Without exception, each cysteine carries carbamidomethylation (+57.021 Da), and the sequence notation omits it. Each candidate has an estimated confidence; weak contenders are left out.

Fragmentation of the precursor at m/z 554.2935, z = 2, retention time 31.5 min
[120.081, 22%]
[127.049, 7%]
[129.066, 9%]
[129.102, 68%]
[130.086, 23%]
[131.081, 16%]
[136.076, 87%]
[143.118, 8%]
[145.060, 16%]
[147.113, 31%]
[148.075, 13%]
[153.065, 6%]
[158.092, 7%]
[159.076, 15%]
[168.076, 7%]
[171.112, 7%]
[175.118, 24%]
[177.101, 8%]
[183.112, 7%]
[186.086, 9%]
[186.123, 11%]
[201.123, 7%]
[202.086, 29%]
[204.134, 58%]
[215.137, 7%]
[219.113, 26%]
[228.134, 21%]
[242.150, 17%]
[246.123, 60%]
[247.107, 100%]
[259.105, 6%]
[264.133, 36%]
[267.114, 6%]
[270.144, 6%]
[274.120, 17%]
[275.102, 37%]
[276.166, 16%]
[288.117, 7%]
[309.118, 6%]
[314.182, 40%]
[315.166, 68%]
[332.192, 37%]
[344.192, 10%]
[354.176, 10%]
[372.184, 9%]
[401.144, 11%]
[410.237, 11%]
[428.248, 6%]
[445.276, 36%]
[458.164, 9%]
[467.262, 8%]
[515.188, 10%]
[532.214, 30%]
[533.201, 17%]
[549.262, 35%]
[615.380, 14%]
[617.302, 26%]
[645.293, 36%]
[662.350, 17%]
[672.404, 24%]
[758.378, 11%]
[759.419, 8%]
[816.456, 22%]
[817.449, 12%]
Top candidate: QYGSGGLLQGK (almost certain)
Molecular formula: C48H78N14O16 | Matched intensity: 58% | Source protein: Modulator of drug activity B (Putative subunit of NADPH quinone reductase) (mdaB, B4F091) | Protein positions: 106-116 | Organism: Proteus mirabilis | Residues the ladder does not order: Q1-Y2, G3-S4, G6-L7
Peak annotations:
y1 +K: 147.11
y2 +G: 204.13
y3 +Q: 332.19
y4 +L: 445.28
y6 +GL: 615.38
y7 +G: 672.40
y9 +GS: 816.46
y1-H2O: 129.10
y1-NH3: 130.09
y2-H2O: 186.12
y3-H2O: 314.18
y3-NH3: 315.17
y4-NH3: 428.25
b2-H2O: 274.12
b2-NH3: 275.10
b6-H2O: 532.21
b6-NH3: 533.20
b7-H2O: 645.29
b8-H2O: 758.38
a2: 264.13
internal-GS-H2O: 127.05
internal-GL-CO: 143.12
internal-GS: 145.06
internal-QG-CO: 158.09
internal-GL: 171.11
internal-QG: 186.09
internal-GGL: 228.13
internal-LQ: 242.15
internal-GSGG: 259.11
immonium Y: 136.08

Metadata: Species listed for the study: Candida albicans and Proteus mirabilis HI4320. Sample conditions: strain: HI4320; medium: KBM cell culture medium; treatment: none (unconditioned medium); time: 5 h. Protein cleavage by trypsin. The measurements were made on Q Exactive HF.